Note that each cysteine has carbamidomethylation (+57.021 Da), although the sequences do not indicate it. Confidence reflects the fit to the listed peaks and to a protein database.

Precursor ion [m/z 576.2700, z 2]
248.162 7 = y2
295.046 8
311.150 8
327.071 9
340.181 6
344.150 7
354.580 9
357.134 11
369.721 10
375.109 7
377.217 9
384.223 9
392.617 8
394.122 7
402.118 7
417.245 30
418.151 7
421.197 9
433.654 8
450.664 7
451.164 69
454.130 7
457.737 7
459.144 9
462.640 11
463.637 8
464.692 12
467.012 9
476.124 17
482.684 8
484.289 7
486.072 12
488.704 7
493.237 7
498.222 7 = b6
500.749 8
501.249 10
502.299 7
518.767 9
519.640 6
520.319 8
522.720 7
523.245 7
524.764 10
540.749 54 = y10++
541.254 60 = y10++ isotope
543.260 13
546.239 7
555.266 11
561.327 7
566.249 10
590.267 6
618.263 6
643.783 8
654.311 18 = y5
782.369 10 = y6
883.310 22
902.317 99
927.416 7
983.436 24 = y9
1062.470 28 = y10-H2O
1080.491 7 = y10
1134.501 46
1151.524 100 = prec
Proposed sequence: APGSGQYNETK [0.99]
Formula: C48H74N14O19; Monoisotopic mass: 1150.5255 Da; Mass error: -0.0 ppm; Intensity explained: 32%; Source protein: Lipoyl synthase (lipA, B8GW82); Neutral mass: 1150.525 Da

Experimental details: organism=Caulobacter vibrioides NA1000. Experimental condition: strain: NA1000; medium: PYE. Digestion enzyme: trypsin. The measurements were made on timsTOF Pro.